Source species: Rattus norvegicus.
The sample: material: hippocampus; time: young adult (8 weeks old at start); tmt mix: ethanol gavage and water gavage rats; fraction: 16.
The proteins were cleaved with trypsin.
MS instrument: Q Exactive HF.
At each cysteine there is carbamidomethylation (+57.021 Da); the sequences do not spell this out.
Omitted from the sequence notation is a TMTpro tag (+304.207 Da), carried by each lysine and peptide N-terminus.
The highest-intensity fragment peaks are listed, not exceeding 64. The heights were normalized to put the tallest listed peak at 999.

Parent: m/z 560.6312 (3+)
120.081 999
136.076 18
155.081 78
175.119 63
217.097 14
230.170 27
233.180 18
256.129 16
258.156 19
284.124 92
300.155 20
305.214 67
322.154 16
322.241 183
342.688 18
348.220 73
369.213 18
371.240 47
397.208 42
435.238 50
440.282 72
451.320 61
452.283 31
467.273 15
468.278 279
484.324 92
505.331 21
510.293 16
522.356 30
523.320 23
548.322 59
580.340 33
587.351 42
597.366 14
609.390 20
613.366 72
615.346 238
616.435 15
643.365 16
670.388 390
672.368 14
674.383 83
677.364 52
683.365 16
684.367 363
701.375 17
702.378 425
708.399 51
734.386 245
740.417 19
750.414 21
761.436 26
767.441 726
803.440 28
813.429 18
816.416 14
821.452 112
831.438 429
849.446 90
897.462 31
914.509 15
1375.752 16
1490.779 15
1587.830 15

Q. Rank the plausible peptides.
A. YFSFPGELLM[Oxidation]R, probability 0.99

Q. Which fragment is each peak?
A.
m/z 175.119: y1
m/z 322.154: y2
m/z 435.238: y3
m/z 548.322: y4
m/z 677.364: y5
m/z 734.386: y6
m/z 831.438: y7
m/z 468.278: b1
m/z 615.346: b2
m/z 702.378: b3
m/z 849.446: b4
m/z 258.156: y2-CH4SO
m/z 371.240: y3-CH4SO
m/z 484.324: y4-CH4SO
m/z 613.366: y5-CH4SO
m/z 670.388: y6-CH4SO
m/z 767.441: y7-CH4SO
m/z 813.429: y7-H2O
m/z 914.509: y8-CH4SO
m/z 684.367: b3-H2O
m/z 440.282: a1
m/z 587.351: a2
m/z 674.383: a3
m/z 821.452: a4
m/z 155.081: int(PG)
m/z 284.124: int(PGE)
m/z 300.155: int(GEL)
m/z 397.208: int(PGEL)
m/z 510.293: int(PGELL)
m/z 120.081: imm(F)
m/z 136.076: imm(Y)
m/z 305.214: intact tag

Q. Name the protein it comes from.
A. Excitatory amino acid transporter 4 (Slc1a6, O35921), residues 85 to 95; the same sequence is also encoded elsewhere (other genes: 1).

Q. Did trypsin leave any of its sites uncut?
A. None.